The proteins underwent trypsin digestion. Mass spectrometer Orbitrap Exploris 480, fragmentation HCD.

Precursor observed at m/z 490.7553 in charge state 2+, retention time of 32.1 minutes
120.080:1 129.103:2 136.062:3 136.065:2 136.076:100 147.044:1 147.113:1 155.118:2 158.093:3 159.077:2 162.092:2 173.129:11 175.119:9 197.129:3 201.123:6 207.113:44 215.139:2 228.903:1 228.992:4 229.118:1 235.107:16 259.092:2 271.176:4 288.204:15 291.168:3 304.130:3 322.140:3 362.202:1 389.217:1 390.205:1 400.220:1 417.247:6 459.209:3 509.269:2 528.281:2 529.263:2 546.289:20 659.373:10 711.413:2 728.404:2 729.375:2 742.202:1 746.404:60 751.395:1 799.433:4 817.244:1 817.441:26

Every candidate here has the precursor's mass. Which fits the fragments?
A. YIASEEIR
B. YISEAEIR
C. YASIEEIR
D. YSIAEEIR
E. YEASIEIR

YASIEEIR, candidate C.

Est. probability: 99%
Annotated peaks: {"136.076": "imm Y", "746.404": "y6", "207.113": "a2", "817.441": "y7", "546.289": "y4", "235.107": "b2", "288.204": "y2", "173.129": "int SI-CO", "659.373": "y5", "175.119": "y1", "201.123": "int SI", "417.247": "y3", "799.433": "y7-H2O", "271.176": "y2-NH3", "322.140": "b3", "158.093": "y1-NH3", "304.130": "b3-H2O", "459.209": "int SIEE", "259.092": "int EE", "159.077": "int AS", "528.281": "y4-H2O", "529.263": "y4-NH3", "729.375": "y6-NH3", "400.220": "y3-NH3"}